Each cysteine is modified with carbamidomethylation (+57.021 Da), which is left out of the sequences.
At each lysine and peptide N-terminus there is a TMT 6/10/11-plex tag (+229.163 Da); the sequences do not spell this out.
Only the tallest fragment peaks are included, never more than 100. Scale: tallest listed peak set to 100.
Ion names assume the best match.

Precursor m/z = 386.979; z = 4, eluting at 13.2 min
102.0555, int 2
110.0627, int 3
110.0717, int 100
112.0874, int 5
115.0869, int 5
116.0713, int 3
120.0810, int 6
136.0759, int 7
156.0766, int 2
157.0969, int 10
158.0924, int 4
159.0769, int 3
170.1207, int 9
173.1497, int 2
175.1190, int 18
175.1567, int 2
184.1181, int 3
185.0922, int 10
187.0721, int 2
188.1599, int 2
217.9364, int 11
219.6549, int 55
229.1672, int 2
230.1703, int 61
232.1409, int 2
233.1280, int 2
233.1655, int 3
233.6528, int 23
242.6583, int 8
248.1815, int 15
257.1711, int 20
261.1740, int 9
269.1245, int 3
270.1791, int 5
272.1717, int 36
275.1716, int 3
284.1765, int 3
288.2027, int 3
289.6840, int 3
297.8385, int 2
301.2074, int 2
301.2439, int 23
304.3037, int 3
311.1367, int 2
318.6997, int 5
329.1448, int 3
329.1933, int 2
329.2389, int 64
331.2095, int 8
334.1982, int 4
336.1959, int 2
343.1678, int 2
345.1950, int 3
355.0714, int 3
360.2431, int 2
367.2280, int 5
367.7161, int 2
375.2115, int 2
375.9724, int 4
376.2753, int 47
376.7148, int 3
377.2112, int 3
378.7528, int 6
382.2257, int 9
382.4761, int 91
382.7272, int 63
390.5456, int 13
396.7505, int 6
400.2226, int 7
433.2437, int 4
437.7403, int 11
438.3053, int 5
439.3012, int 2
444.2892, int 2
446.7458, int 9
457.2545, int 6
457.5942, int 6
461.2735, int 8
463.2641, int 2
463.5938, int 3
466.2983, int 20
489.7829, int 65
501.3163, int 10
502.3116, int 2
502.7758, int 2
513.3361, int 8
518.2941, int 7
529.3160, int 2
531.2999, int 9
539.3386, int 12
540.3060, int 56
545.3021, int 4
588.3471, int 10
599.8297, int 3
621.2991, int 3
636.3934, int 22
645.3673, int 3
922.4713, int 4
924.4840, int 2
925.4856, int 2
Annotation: {"y1 +K": 376.28, "y2 +Y": 539.34, "y3 +P": 636.39, "y3^2": 318.70, "y4^2 +R": 396.75, "y5^2 +E": 461.27, "y6^2 +G": 489.78, "y7^2 +T": 540.31, "b1 +V": 329.24, "b2 +H": 466.30, "b2^2": 233.65, "b3^2 +T": 284.18, "b5^2 +GE": 377.21, "b7^3 +RP": 336.20, "b8^3 +Y": 390.55, "y7-18^2": 531.30, "y8-18^2": 599.83, "b3-18^2": 275.17, "b6-17^2": 446.75, "a1": 301.24, "a2": 438.31, "prec-18^4": 382.48, "prec-17^4": 382.73, "internal TG": 159.08, "internal GE": 187.07, "E immonium": 102.06, "H immonium": 110.07, "R-17 immonium": 112.09, "Y immonium": 136.08, "cleaved tag": 230.17}
Putative IDs:
1. VHTGERPYK (confidence 99%)
Mods: only the fixed ones
Formula: C64[13C]8H115N17[15N]2O18
Backbone bonds with an ion: 8 of 8
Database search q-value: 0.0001
Measured neutral mass: 1543.887 Da

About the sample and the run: Species of origin: Rattus norvegicus. Experimental condition: material: adenohypophysis; multiplexed conditions: negative control and GnRH (gonadorelin) treated. The peptides result from digestion with trypsin. Recorded with HCD fragmentation (instrument: Q Exactive HF).